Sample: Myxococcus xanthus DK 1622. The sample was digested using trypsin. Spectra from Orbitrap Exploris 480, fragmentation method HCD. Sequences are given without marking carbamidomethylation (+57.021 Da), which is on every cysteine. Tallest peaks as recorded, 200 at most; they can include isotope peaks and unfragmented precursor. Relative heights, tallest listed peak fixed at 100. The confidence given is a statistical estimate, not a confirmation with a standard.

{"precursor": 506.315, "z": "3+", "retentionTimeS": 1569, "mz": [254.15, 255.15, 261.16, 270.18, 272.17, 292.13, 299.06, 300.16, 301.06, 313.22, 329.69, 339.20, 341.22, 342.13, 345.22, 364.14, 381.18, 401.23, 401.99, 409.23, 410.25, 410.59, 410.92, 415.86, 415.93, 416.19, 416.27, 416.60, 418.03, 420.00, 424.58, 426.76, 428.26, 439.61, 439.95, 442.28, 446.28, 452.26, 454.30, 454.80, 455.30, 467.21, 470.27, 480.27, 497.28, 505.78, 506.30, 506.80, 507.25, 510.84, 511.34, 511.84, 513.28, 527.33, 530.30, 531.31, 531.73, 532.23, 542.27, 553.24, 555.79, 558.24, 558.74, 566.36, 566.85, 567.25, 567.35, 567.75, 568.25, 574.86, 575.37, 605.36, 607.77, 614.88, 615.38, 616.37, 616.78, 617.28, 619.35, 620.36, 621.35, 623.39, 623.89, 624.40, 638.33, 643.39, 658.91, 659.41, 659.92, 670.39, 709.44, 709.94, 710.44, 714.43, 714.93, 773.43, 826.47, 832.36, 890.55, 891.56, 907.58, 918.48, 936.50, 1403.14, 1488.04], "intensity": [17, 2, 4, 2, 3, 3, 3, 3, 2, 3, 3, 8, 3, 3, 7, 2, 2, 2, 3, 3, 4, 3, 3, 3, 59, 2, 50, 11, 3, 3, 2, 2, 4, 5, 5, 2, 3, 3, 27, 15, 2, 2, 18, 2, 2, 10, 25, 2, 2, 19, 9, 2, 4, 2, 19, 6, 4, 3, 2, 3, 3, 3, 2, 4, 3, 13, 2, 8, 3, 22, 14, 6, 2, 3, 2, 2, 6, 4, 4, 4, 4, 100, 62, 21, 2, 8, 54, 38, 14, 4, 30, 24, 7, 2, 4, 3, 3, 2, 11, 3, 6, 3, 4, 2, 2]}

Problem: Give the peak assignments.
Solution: 345.22: y3; 442.28: y4; 907.58: y8; 454.30: y8++; 510.84: y9++; 574.86: y10++; 623.39: y11++; 415.93: y11+++; 658.91: y12++; 439.61: y12+++; 709.44: y13++; 890.55: y8-NH3; 566.36: y10-NH3++; 614.88: y11-NH3++; 254.15: b3-H2O; 339.20: PQI internal; 416.27: y11+++ M+1; 416.60: y11+++ M+2; 439.95: y12+++ M+1; 454.80: y8++ M+1; 511.34: y9++ M+1; 511.84: y9++ M+2; 575.37: y10++ M+1; 615.38: y11-NH3++ M+1; 623.89: y11++ M+1; 624.40: y11++ M+2; 659.41: y12++ M+1; 659.92: y12++ M+2; 709.94: y13++ M+1; 710.44: y13++ M+2; 891.56: y8-NH3 M+1

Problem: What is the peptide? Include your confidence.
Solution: VTAPQIPVLRPVAR (confidence 0.99)